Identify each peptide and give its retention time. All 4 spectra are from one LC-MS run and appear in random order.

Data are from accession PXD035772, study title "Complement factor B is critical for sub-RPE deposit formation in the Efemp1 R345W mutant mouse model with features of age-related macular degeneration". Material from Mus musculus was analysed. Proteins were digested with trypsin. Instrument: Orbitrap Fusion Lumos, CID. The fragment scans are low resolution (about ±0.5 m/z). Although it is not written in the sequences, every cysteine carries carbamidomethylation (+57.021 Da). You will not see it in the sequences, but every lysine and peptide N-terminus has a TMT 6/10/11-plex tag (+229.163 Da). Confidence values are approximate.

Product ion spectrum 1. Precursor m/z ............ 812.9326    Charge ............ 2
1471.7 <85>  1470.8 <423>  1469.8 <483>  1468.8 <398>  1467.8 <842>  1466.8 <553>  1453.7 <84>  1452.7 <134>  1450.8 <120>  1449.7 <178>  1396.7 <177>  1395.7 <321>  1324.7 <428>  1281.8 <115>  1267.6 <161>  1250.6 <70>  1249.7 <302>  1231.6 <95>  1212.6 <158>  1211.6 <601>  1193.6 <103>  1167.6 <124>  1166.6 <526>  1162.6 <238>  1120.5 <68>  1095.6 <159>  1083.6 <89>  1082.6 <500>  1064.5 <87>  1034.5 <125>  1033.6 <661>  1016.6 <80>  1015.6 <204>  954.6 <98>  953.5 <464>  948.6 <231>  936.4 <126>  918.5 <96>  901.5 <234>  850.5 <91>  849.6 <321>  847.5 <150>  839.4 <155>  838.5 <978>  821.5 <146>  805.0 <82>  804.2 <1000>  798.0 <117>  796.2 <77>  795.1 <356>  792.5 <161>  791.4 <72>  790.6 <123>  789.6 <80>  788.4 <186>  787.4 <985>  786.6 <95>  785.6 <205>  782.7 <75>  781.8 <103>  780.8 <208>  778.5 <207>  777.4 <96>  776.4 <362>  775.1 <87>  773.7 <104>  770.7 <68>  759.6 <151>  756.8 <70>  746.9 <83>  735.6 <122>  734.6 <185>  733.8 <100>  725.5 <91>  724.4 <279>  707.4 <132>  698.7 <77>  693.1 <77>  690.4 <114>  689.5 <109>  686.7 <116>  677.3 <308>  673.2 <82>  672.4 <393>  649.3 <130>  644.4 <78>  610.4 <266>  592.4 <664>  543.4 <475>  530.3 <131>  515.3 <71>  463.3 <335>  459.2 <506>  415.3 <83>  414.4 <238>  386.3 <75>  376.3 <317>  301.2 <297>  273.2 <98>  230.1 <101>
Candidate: NDAFVAADSEK - almost certain
Identified fragments:
376.3,y1
592.4,y3
707.4,y4
778.5,y5
849.6,y6
948.6,y7
1095.6,y8
1166.6,y9
1281.8,y10
459.2,b2
530.3,b3
677.3,b4
776.4,b5
847.5,b6
918.5,b7
1033.6,b8
1120.5,b9
1249.7,b10
901.5,b7-NH3
1015.6,b8-H2O
1231.6,b10-H2O
649.3,a4
804.2,p-H2O++
777.4,b5 iso1
850.5,y6 iso1
1016.6,b8-H2O iso1
1034.5,b8 iso1
1167.6,y9 iso1
1250.6,b10 iso1
tR = 84.2 min

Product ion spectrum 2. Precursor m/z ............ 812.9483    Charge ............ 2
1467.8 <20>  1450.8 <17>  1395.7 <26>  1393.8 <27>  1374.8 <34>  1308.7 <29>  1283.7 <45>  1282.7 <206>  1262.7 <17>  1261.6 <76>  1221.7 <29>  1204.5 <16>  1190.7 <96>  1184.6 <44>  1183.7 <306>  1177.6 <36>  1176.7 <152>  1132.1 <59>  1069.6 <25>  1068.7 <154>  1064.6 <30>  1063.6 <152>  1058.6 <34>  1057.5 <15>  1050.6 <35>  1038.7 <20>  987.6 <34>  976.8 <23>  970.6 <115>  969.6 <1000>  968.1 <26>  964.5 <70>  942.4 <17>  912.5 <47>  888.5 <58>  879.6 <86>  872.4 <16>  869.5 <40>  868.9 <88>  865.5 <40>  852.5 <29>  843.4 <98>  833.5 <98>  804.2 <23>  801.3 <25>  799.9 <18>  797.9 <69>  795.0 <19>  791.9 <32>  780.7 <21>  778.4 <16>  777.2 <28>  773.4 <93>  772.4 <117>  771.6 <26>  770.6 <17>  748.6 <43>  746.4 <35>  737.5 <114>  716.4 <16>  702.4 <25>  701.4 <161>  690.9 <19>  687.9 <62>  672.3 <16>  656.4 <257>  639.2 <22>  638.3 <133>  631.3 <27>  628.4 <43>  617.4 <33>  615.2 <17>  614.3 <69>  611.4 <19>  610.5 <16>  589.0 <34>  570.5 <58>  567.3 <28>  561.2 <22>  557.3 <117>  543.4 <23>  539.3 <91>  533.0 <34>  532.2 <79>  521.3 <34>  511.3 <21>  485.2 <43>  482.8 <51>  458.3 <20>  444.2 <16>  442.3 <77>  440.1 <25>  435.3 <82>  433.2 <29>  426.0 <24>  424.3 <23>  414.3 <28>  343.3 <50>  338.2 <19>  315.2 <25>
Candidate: SSYAVAAPVDFLR - almost certain
Identified fragments:
435.3,y3
888.5,y8
987.6,y9
1221.7,y11
1308.7,y12
567.3,b3
638.3,b4
737.5,b5
879.6,b7
1190.7,b10
1450.8,b12
532.2,y4-H2O
631.3,y5-H2O
969.6,y9-H2O
539.3,a3
639.2,b4 iso1
tR = 174.6 min

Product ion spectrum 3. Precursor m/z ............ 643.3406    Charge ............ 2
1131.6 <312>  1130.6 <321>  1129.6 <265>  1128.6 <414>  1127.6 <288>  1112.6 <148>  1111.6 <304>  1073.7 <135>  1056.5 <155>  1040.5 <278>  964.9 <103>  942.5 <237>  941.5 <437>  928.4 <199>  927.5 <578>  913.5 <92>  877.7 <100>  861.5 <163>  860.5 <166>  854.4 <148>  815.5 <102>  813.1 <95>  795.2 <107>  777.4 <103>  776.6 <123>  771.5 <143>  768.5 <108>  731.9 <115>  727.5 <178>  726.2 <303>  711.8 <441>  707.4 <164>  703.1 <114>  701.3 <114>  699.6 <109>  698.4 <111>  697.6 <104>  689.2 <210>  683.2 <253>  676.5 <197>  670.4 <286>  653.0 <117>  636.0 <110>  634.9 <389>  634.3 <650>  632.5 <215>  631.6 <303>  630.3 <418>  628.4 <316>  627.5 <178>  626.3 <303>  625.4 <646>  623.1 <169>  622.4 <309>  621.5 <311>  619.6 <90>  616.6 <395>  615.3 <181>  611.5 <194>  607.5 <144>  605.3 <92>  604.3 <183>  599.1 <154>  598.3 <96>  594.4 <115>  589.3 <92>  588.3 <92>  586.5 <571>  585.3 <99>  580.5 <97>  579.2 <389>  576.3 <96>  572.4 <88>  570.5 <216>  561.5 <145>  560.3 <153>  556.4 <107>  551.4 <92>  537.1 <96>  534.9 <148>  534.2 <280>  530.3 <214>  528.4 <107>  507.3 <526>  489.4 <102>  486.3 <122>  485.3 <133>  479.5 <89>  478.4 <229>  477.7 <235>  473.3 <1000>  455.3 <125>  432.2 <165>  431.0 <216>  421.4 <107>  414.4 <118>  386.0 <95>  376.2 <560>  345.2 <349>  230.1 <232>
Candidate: DSFFSNIAR - almost certain
Identified fragments:
473.3,y4
560.3,y5
707.4,y6
941.5,y8
345.2,b1
579.2,b3
927.5,b6
1040.5,b7
1111.6,b8
551.4,a3
634.3,p-H2O++
928.4,b6 iso1
942.5,y8 iso1
1112.6,b8 iso1
tR = 133.8 min

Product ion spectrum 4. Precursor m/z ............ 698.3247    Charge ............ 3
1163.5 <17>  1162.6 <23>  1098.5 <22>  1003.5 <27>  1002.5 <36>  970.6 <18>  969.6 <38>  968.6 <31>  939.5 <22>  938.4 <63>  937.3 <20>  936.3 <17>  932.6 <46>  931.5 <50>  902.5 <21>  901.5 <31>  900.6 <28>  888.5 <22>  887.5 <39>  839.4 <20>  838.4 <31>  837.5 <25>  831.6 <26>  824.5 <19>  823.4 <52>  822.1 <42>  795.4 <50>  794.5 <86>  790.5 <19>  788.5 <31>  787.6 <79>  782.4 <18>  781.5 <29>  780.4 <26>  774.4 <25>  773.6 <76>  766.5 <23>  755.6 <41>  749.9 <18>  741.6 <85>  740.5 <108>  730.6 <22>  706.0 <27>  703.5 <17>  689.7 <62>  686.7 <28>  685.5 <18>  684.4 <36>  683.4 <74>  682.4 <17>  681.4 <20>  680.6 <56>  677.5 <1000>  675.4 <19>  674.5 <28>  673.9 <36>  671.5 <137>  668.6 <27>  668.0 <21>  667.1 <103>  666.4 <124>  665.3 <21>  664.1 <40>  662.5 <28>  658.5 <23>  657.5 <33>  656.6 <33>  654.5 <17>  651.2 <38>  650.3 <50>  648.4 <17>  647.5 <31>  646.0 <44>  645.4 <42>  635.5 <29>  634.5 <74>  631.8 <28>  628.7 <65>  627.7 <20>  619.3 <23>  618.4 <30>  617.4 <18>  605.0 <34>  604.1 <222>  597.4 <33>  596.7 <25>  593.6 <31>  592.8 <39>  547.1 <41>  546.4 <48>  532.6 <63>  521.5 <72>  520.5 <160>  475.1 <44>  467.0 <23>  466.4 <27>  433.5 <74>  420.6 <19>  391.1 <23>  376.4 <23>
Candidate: GSFICHCDM[+15.9949]GYSGK - almost certain
Identified fragments:
376.4,y1
433.5,y2
520.5,y3
683.4,y4
740.5,y5
887.5,y6
1002.5,y7
1162.6,y8
634.5,b4
794.5,b5
931.5,b6
604.1,b8++
677.5,b9++
666.4,y4-NH3
635.5,b4 iso1
684.4,y4 iso1
795.4,b5 iso1
888.5,y6 iso1
1003.5,y7 iso1
1163.5,y8 iso1
tR = 74.6 min